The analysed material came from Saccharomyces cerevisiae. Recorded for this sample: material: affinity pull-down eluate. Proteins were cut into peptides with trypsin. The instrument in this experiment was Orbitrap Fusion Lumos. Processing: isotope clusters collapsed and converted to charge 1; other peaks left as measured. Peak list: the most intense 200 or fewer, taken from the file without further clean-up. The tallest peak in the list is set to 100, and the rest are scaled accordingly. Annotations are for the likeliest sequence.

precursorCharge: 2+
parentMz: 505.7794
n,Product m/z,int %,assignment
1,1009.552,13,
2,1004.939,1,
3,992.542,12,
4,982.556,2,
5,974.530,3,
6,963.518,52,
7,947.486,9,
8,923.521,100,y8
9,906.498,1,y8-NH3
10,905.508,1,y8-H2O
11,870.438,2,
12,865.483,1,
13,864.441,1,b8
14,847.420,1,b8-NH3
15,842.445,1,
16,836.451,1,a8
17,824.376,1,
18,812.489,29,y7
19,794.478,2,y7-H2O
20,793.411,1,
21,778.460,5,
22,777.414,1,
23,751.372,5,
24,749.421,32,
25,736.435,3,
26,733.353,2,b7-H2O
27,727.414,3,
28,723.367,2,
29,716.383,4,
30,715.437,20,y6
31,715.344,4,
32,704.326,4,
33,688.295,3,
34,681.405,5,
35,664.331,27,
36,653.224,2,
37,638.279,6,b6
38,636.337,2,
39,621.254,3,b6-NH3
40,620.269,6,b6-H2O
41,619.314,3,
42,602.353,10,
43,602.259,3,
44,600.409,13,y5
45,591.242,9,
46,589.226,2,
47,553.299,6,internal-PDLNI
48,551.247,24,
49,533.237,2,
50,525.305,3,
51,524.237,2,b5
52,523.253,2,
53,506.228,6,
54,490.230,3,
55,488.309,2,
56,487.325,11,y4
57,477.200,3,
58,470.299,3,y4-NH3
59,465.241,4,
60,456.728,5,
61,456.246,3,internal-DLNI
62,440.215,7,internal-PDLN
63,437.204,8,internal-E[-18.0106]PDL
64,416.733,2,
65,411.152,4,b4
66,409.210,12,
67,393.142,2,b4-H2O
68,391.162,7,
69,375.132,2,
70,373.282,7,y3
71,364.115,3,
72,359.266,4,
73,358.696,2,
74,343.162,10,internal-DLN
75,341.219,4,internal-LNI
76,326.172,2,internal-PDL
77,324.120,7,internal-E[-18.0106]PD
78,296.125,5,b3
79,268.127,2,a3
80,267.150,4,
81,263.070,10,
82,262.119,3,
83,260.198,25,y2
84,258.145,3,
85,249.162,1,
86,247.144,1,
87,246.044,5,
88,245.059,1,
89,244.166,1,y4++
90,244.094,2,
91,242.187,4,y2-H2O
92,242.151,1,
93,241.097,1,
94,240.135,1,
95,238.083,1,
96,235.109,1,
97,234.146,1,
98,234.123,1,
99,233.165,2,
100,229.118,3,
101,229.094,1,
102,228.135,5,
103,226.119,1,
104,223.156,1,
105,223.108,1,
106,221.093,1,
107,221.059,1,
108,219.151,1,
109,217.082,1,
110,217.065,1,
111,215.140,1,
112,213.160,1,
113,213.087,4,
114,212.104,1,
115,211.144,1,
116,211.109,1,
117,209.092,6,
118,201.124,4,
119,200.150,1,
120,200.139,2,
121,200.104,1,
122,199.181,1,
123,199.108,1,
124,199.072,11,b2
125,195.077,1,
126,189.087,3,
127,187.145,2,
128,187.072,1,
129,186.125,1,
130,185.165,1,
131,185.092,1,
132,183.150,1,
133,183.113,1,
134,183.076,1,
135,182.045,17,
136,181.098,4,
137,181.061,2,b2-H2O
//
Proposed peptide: SE[-18.0106]PDLNILK
Confidence in the match: 0.50
Next best: S[-18.0106]EPDLNILK, probability 0.40
Localization is not certain.
Source protein: Acetyl-CoA carboxylase (ACC1, Q00955)